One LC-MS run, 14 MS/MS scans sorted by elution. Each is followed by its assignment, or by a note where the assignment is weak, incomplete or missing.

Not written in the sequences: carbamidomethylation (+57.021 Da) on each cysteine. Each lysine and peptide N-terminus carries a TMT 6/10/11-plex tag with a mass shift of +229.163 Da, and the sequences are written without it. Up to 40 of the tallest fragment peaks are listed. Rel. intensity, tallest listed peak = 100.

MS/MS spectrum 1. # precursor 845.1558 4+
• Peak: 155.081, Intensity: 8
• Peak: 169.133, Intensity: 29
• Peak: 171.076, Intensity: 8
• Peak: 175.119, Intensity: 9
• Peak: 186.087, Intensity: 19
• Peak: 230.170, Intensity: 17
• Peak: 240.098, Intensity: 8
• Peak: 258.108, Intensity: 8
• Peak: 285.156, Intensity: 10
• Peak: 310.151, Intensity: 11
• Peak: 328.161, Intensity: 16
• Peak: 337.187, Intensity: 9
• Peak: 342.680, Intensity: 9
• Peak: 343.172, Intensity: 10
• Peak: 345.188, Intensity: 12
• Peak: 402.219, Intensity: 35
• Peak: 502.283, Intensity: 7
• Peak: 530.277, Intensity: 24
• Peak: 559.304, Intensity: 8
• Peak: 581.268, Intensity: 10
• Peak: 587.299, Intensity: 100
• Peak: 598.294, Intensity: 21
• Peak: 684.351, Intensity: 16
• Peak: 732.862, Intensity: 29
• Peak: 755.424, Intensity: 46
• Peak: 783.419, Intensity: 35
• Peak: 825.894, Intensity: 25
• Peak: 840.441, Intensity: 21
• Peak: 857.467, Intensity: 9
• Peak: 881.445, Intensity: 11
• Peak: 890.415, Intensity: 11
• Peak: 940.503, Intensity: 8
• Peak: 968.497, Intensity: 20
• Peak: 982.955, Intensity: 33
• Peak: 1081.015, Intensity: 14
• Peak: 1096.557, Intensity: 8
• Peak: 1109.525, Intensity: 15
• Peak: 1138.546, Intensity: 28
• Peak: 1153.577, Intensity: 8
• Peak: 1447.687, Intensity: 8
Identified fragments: 155.08 is internal GP; 171.08 is internal P(+15.99)G; 175.12 is y1; 186.09 is internal QG; 230.17 is intact tag; 240.10 is internal QE-18; 258.11 is internal QE; 285.16 is internal VGQ; 328.16 is y3-17; 345.19 is y3; 402.22 is b2; 502.28 is a3; 530.28 is b3; 559.30 is a4; 587.30 is b4; 598.29 is y6-64; 684.35 is b5; 755.42 is a6; 783.42 is b6; 840.44 is b7; 881.45 is y9-64; 940.50 is a8; 968.50 is b8; 1096.56 is b9; 1138.55 is y12-64; 1153.58 is b10
Peptide matches:
1. GDQGPVGQQGPVGQEGEP(+15.99)GRP(+15.99)GSP(+15.99)GLP(+15.99)GM(+15.99)P(+15.99)GR (prob. 0.20)
2. GDQGPVGQQGP(+15.99)VGQEGEP(+15.99)GRP(+15.99)GSP(+15.99)GLP(+15.99)GMP(+15.99)GR (prob. 0.10)
The site of the modification is ambiguous.

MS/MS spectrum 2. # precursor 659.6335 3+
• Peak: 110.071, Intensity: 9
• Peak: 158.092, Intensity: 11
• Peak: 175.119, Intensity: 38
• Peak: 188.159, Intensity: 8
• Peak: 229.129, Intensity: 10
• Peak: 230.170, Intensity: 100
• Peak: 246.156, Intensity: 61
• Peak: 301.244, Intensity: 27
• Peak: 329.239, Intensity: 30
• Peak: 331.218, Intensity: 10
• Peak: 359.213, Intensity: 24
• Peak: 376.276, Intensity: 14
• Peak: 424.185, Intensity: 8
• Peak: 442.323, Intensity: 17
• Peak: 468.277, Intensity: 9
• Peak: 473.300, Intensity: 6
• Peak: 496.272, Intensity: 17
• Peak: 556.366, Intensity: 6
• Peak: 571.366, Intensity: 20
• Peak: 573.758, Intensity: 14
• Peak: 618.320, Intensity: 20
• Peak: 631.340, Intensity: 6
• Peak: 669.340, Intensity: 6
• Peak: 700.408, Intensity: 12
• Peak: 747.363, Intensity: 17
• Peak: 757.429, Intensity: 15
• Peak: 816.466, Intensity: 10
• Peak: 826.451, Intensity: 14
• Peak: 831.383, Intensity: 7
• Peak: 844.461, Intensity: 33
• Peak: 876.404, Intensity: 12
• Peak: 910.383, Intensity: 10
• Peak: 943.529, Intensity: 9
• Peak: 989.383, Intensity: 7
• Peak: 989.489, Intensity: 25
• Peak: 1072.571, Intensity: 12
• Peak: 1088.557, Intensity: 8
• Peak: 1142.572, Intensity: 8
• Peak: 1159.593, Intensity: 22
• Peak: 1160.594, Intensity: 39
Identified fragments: 110.07 is H immonium; 230.17 is intact tag; 331.22 is a1; 359.21 is b1; 376.28 is y1; 468.28 is a2; 496.27 is b2; 573.76 is y7^2; 631.34 is a3; 831.38 is b5
Peptide matches:
1. EHYGDLADCCEK with a sodium ion in place of a proton (+21.982 Da); the site is not settled (prob. 0.40)

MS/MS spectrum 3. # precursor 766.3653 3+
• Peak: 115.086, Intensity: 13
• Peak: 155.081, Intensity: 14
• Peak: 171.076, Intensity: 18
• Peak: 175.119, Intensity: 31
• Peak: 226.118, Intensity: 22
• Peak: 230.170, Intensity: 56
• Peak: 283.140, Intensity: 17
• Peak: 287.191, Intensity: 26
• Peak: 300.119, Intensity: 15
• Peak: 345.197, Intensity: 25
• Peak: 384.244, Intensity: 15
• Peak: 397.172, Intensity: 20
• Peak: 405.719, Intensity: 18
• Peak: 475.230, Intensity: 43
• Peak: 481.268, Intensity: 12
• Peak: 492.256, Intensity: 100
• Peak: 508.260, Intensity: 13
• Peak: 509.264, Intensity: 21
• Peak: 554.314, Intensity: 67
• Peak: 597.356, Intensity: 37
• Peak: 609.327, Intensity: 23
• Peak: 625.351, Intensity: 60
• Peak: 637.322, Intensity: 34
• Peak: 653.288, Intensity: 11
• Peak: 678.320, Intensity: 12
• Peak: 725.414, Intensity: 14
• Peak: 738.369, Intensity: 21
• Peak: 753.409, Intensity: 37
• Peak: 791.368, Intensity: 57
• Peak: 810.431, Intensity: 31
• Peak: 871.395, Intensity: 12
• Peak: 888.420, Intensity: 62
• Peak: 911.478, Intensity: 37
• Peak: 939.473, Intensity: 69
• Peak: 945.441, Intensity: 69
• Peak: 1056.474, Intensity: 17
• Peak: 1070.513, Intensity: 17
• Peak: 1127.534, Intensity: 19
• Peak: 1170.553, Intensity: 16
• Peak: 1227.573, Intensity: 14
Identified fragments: 155.08 is internal GP; 171.08 is internal P(+15.99)G; 175.12 is y1; 226.12 is internal PQ; 230.17 is intact tag; 283.14 is internal GPQ; 287.19 is b1; 300.12 is internal P(+15.99)GE; 384.24 is b2; 397.17 is internal PP(+15.99)GE; 475.23 is y4-17; 492.26 is y4; 554.31 is b4; 597.36 is a5; 625.35 is b5; 678.32 is y6; 725.41 is a6; 753.41 is b6; 791.37 is y7; 810.43 is b7; 871.40 is y8-17; 888.42 is y8; 911.48 is a8; 939.47 is b8; 945.44 is y9; 1056.47 is y10-17; 1070.51 is b9; 1127.53 is b10; 1170.55 is y11; 1227.57 is y12
Peptide matches:
1. GPP(+15.99)GAQGEMGPQGPP(+15.99)GEP(+15.99)GFR (prob. 0.70)

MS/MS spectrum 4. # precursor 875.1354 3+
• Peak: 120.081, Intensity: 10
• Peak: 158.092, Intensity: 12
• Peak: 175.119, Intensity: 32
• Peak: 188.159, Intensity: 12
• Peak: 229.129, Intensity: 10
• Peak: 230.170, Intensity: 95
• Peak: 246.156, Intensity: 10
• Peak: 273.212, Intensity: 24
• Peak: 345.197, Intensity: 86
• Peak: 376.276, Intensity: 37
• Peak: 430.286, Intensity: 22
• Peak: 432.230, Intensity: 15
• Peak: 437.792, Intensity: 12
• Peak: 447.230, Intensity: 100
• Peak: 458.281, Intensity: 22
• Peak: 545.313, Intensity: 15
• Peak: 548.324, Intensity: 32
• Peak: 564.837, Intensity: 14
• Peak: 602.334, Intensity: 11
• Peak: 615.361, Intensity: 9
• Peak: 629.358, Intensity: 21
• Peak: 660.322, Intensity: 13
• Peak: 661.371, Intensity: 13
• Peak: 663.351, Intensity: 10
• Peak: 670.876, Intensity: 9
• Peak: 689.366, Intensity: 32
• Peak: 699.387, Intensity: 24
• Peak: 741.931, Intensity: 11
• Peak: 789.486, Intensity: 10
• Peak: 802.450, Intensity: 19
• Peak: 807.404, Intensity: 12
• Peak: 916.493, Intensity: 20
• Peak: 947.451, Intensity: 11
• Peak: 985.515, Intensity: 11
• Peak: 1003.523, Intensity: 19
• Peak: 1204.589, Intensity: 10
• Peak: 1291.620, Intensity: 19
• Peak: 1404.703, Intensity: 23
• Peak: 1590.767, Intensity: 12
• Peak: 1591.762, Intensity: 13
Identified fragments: 230.17 is intact tag; 246.16 is y2^2; 376.28 is y1; 432.23 is b2; 548.32 is y3; 564.84 is b6^2; 629.36 is b7^2; 663.35 is y4; 789.49 is b3; 807.40 is y6
Peptide matches:
1. SDKLPEEM(+15.99)GLLQGSN(+0.98)GDK at M+1 (prob. 0.70)

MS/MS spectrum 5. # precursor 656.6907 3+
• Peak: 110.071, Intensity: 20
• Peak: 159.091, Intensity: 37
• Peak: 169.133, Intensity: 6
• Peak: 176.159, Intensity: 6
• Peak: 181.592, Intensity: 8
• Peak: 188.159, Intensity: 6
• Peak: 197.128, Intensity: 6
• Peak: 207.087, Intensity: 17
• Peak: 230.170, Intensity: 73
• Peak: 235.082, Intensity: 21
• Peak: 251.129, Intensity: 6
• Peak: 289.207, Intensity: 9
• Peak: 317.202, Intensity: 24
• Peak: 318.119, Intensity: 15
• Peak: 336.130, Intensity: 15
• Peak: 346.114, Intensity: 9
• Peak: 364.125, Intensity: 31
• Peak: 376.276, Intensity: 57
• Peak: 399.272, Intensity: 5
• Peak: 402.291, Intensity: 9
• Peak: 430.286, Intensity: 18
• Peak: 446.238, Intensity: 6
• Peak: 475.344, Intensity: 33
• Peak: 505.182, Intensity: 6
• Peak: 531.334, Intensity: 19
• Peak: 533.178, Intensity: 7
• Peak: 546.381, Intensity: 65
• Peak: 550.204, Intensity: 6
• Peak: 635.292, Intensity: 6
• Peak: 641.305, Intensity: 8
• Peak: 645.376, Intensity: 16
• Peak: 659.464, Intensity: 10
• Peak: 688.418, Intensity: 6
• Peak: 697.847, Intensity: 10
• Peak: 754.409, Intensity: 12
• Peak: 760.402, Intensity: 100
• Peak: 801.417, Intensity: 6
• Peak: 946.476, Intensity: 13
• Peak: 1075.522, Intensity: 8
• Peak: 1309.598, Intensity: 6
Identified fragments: 110.07 is H immonium; 159.09 is W immonium; 207.09 is internal D(-18.01)H-28; 230.17 is intact tag; 235.08 is internal D(-18.01)H; 289.21 is a1; 317.20 is b1; 346.11 is internal ED(-18.01)H-18; 364.13 is internal ED(-18.01)H; 376.28 is y1; 402.29 is a2; 430.29 is b2; 475.34 is y2; 531.33 is b3; 546.38 is y3; 550.20 is internal WED(-18.01)H; 645.38 is b4; 659.46 is y4; 760.40 is b5; 946.48 is b6; 1075.52 is b7; 1309.60 is b9
Peptide matches:
1. SLTNDWED(-18.01)HLAVK (prob. 0.85)

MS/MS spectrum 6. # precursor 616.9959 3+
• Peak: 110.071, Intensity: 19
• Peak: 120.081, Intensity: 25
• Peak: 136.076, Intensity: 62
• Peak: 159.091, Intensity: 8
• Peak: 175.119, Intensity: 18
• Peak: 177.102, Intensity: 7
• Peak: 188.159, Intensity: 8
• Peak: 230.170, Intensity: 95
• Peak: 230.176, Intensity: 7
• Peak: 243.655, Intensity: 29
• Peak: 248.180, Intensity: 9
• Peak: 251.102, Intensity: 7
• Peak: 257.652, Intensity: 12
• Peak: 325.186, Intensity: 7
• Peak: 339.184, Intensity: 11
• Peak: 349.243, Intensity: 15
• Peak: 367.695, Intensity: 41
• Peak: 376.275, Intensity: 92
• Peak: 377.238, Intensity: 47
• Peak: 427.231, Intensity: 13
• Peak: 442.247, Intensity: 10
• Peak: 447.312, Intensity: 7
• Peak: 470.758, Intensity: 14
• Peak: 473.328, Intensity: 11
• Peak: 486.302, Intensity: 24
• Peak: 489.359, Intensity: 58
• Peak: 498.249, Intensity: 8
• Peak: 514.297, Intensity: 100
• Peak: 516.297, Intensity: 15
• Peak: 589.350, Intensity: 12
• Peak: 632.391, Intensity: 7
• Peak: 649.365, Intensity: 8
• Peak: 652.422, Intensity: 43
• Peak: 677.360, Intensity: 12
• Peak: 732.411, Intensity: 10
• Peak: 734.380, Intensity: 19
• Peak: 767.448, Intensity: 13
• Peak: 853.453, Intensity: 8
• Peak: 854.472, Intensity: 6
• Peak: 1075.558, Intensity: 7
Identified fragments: 110.07 is H immonium; 120.08 is F immonium; 136.08 is Y immonium; 230.17 is intact tag; 257.65 is b2^2; 339.18 is b3^2; 349.24 is a1; 367.70 is b4^2; 376.28 is y1; 377.24 is b1; 486.30 is a2; 489.36 is y2; 498.25 is b6^2; 514.30 is b2; 649.37 is a3; 652.42 is y3; 677.36 is b3; 734.38 is b4; 767.45 is y4
Peptide matches:
1. FHYGFNSN(+0.98)YLK (prob. 0.99)

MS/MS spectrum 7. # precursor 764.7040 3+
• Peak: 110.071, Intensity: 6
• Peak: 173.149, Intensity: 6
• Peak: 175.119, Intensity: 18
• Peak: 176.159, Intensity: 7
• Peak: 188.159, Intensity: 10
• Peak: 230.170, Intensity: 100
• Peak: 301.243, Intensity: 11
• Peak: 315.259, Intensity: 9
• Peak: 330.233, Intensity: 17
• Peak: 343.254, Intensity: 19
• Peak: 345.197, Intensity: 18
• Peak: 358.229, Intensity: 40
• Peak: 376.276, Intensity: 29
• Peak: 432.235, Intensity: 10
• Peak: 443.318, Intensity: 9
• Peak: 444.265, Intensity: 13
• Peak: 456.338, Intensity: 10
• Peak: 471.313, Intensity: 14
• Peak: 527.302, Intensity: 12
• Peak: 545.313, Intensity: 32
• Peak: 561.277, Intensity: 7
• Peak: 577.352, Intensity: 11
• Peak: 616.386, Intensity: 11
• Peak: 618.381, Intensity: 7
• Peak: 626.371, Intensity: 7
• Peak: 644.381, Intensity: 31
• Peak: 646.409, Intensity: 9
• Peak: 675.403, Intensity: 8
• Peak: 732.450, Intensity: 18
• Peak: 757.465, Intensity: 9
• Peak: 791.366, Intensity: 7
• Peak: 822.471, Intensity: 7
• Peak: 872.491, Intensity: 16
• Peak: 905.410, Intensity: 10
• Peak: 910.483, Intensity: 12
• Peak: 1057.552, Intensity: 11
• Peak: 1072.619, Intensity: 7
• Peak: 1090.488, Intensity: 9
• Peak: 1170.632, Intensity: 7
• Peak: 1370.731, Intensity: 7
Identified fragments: 175.12 is y1; 230.17 is intact tag; 345.20 is b1; 432.24 is y3; 444.27 is b2; 527.30 is b3-18; 545.31 is b3; 561.28 is y4; 616.39 is a4; 626.37 is b4-18; 644.38 is b4; 757.47 is b5; 791.37 is y6; 872.49 is b6; 905.41 is y7; 1090.49 is y9
Peptide matches:
1. DVTVLDNTN(+0.98)GQNTEEWAR (prob. 0.80)
2. DVTVLDN(+0.98)TNGQNTEEWAR (prob. 0.10)

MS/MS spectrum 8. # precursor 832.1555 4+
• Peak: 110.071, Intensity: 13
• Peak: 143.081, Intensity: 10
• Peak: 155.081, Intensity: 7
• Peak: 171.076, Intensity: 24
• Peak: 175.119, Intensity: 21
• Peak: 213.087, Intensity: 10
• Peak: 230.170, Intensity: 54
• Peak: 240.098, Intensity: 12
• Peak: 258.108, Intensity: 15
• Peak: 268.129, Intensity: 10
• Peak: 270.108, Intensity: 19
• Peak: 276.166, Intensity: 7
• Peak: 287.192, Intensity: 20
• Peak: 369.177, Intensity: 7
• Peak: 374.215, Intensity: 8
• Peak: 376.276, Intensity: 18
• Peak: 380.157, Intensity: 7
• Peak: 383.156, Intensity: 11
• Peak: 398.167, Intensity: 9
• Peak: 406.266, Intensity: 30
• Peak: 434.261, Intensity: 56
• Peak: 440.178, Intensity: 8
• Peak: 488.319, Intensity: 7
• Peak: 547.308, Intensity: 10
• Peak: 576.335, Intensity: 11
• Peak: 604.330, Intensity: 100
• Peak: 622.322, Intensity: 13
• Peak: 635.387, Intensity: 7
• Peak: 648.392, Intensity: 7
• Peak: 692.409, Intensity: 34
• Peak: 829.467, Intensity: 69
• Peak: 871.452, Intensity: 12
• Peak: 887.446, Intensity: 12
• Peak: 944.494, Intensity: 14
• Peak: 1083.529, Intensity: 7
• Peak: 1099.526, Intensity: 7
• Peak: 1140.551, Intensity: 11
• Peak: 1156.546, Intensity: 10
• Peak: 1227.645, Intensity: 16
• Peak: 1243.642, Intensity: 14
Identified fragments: 110.07 is H immonium; 143.08 is internal P(+15.99)G-28; 155.08 is internal GP; 171.08 is internal P(+15.99)G; 175.12 is y1; 213.09 is internal PD; 230.17 is intact tag; 240.10 is internal P(+15.99)GS-18; 258.11 is internal P(+15.99)GS; 268.13 is internal P(+15.99)GP; 270.11 is internal GPD; 276.17 is y2; 287.19 is b1; 369.18 is internal PP(+15.99)GT; 383.16 is internal P(+15.99)GPD; 406.27 is a2; 434.26 is b2; 440.18 is internal P(+15.99)GPDG; 488.32 is y4; 547.31 is b3; 576.34 is a4; 604.33 is b4; 622.32 is y11^2; 635.39 is y5; 692.41 is y6; 829.47 is y7; 871.45 is b7; 944.49 is y8; 1083.53 is b9; 1140.55 is b10; 1243.64 is y11
Peptide matches:
1. GFP(+15.99)GPP(+15.99)GPDGLP(+15.99)GSM(+15.99)GPP(+15.99)GTP(+15.99)SVDHGFLVTR (prob. 0.30)
2. GFP(+15.99)GPP(+15.99)GP(+15.99)DGLP(+15.99)GSMGPP(+15.99)GTP(+15.99)SVDHGFLVTR (prob. 0.10)
3. GFP(+15.99)GPP(+15.99)GPDGLP(+15.99)GSMGP(+15.99)P(+15.99)GTP(+15.99)SVDHGFLVTR (prob. 0.10)
4. GFP(+15.99)GP(+15.99)P(+15.99)GPDGLP(+15.99)GSMGPP(+15.99)GTP(+15.99)SVDHGFLVTR (prob. 0.05)
The site of the modification is ambiguous.

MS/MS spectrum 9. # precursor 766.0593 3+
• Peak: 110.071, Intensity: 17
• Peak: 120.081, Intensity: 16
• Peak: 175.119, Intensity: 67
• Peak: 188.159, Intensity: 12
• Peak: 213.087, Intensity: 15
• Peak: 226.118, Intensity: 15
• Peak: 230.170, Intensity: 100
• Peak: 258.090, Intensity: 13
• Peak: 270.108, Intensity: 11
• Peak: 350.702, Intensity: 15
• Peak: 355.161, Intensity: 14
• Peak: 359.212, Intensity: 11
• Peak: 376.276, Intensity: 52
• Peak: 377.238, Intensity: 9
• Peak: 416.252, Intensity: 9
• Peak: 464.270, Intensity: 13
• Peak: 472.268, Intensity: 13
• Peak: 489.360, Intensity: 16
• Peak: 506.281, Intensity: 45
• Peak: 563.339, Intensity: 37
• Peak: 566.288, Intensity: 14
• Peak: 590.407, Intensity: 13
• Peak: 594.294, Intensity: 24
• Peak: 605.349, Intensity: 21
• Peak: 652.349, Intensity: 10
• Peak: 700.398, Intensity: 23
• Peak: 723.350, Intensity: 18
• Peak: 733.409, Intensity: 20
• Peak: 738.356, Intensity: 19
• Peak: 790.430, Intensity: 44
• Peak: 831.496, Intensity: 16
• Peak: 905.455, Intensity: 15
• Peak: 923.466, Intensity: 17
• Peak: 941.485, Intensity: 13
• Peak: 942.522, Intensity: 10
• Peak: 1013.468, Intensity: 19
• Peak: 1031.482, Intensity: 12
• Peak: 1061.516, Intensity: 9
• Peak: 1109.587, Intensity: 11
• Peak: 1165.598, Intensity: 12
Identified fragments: 120.08 is F immonium; 175.12 is y1; 230.17 is intact tag; 359.21 is b1; 416.25 is b3^2; 566.29 is b5^2; 738.36 is y6; 831.50 is b3; 1165.60 is y10
Peptide matches:
1. EKDYDSLVQPGFFDR + a sodium ion in place of a proton (+21.982 Da) (site open) (prob. 0.40)

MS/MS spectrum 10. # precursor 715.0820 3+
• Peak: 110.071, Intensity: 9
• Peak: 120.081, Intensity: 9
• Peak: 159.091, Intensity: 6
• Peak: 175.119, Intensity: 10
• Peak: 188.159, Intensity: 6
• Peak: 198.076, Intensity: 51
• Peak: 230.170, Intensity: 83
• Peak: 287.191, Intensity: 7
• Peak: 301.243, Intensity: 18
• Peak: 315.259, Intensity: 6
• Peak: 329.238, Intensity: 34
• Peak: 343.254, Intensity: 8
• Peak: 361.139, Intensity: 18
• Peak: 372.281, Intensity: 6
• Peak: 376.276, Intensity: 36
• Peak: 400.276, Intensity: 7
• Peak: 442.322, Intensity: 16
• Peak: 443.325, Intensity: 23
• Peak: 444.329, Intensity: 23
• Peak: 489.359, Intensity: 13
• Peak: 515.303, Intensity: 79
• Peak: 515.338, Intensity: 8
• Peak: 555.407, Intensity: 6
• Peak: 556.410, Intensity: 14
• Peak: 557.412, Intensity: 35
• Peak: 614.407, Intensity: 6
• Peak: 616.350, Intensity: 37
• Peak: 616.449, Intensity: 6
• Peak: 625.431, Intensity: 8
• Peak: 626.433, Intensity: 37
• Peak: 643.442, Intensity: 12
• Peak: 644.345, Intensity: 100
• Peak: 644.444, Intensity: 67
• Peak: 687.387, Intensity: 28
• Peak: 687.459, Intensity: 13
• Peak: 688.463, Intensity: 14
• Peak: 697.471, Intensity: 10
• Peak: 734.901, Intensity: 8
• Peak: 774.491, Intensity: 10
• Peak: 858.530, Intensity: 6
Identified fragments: 110.07 is H immonium; 159.09 is W immonium; 230.17 is intact tag; 301.24 is a1; 329.24 is b1; 376.28 is y1; 489.36 is y2; 515.34 is b3; 614.41 is b4; 734.90 is b11^2
Peptide matches:
1. VVSVLPIQHEDWLK + a sodium ion in place of a proton (+21.982 Da) (site open) (prob. 0.40)

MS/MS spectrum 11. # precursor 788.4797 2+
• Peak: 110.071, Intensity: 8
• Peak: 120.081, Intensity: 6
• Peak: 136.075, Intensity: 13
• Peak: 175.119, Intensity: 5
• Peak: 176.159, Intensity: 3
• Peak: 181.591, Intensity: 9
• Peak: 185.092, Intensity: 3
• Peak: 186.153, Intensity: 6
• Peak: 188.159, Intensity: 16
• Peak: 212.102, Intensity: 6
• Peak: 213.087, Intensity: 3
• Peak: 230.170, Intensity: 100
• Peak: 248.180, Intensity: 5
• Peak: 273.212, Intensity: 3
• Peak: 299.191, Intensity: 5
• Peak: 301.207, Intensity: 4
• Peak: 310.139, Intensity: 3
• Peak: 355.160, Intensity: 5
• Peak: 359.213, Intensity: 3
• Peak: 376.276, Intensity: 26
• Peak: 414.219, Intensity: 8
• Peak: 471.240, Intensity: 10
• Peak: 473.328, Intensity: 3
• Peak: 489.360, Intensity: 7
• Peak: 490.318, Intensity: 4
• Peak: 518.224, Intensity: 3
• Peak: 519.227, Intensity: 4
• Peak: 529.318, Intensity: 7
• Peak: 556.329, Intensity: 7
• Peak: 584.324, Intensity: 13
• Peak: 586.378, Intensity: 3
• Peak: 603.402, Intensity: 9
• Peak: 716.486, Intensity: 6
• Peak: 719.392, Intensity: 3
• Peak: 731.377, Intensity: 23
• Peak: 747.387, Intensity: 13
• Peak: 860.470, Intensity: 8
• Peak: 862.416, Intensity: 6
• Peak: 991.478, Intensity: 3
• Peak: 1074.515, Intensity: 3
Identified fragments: 136.08 is Y immonium; 230.17 is intact tag; 299.19 is b1; 376.28 is y1; 414.22 is b2; 471.24 is b3; 489.36 is y2; 556.33 is a4; 584.32 is b4; 586.38 is y3-17; 603.40 is y3; 716.49 is y4; 719.39 is a5; 747.39 is b5; 860.47 is b6
Peptide matches:
1. S(-18.01)DGIYIINLK (prob. 0.85)
2. SD(-18.01)GIYIINLK (prob. 0.05)
The site of the modification is ambiguous.

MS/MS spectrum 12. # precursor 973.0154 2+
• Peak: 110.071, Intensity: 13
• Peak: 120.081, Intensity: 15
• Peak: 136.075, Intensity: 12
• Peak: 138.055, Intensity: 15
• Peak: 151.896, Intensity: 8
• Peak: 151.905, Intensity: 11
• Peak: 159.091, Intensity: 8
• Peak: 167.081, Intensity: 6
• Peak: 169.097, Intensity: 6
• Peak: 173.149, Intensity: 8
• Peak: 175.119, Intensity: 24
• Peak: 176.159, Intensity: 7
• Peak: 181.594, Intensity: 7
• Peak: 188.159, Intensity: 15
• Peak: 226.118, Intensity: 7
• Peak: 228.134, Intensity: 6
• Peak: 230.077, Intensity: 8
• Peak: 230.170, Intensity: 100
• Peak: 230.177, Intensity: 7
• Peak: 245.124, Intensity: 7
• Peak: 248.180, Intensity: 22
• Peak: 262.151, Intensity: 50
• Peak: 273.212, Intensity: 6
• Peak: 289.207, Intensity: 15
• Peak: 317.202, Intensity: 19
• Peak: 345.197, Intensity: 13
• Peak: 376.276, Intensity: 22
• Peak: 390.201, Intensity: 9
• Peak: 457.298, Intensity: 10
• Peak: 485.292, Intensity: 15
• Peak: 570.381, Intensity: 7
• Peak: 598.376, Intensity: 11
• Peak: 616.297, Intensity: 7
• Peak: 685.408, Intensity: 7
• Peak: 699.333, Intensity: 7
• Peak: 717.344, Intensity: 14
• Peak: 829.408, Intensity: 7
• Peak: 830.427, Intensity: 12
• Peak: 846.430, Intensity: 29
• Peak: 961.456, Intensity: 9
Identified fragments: 159.09 is W immonium; 175.12 is y1; 230.17 is intact tag; 245.12 is y2-17; 262.15 is y2; 289.21 is a1; 317.20 is b1; 457.30 is a3; 485.29 is b3; 570.38 is a4; 598.38 is b4; 685.41 is b5; 829.41 is y7-17; 846.43 is y7; 961.46 is y8
Peptide matches:
1. SPAISWIN(+0.98)NLELDSR (prob. 0.90)

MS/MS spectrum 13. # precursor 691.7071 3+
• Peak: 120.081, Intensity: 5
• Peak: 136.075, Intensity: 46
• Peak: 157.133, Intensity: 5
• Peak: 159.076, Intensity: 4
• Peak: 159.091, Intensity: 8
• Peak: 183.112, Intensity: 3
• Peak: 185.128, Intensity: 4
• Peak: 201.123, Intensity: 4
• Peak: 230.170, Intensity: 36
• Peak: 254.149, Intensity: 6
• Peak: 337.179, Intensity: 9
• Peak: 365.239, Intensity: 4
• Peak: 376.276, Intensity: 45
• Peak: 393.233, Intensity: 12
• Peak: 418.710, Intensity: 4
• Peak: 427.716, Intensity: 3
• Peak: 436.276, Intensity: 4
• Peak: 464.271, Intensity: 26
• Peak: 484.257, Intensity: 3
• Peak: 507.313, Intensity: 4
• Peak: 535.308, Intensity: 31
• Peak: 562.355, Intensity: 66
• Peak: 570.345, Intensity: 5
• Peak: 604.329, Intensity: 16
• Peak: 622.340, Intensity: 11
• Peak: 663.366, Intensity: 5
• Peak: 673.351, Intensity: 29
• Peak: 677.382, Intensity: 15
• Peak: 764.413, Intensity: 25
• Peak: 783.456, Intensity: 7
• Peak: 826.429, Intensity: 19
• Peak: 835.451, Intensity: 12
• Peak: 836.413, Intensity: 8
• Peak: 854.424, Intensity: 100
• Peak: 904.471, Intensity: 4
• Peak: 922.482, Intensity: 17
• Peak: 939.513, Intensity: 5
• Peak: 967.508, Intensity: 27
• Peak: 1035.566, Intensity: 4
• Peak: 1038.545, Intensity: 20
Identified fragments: 136.08 is Y immonium; 157.13 is internal LA-28; 159.08 is internal AS; 159.09 is W immonium; 183.11 is internal LS-18; 185.13 is internal LA; 201.12 is internal LS; 230.17 is intact tag; 365.24 is a1; 376.28 is y1; 393.23 is b1; 436.28 is a2; 464.27 is b2; 507.31 is a3; 535.31 is b3; 562.36 is y2; 604.33 is b4-18; 622.34 is b4; 673.35 is b5-18; 677.38 is y3; 764.41 is y4; 826.43 is a6; 835.45 is y5; 836.41 is b6-18; 854.42 is b6; 904.47 is y6-18; 922.48 is y6; 939.51 is a7; 967.51 is b7; 1035.57 is y7; 1038.55 is b8
Peptide matches:
1. YAASS(-18.01)YLALSASDWK (prob. 0.85)
2. YAAS(-18.01)SYLALSASDWK (prob. 0.05)
The site of the modification is ambiguous.

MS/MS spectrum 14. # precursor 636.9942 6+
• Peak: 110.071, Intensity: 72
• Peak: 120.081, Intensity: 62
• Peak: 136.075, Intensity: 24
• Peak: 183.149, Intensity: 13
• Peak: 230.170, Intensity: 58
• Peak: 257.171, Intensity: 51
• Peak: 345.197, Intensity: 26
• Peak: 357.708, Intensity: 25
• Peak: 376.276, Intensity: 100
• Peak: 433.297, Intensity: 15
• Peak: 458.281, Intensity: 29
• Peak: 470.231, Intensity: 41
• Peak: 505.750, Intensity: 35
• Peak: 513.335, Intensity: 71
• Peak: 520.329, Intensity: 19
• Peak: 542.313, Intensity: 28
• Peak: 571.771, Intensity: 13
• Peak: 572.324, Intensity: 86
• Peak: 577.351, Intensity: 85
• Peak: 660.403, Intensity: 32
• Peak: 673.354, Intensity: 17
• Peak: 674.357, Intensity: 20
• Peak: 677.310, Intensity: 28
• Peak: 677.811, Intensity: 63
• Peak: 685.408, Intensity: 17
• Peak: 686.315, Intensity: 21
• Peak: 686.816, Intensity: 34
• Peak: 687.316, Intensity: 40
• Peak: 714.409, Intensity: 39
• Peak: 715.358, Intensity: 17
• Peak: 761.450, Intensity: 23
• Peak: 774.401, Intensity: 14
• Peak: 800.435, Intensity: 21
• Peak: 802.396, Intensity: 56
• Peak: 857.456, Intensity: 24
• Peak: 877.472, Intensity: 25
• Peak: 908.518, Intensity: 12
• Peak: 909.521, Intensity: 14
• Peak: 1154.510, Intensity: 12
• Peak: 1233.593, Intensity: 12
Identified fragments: 110.07 is H immonium; 120.08 is F immonium; 136.08 is Y immonium; 230.17 is intact tag; 345.20 is b1; 357.71 is y5^2; 376.28 is y1; 433.30 is y2; 458.28 is b2; 520.33 is y3; 572.32 is b3; 577.35 is y4; 685.41 is b4; 714.41 is y5; 715.36 is y18^3; 800.44 is b5; 857.46 is b6; 877.47 is y6; 1233.59 is b9
Peptide matches:
1. DLNLDGFNDVVIGAPLEDDHGGAVYIYHGSGK at M+1 (prob. 0.90)

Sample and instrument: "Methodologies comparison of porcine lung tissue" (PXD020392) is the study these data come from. The specimen is from Sus scrofa domesticus. The sample: material: lung tissue; tmt mix: control and hydrogen sulfide inhalation lung samples; fraction: fraction 4. Enzyme used for proteolysis: trypsin. Acquisition details: instrument Orbitrap Fusion Lumos, fragmentation HCD.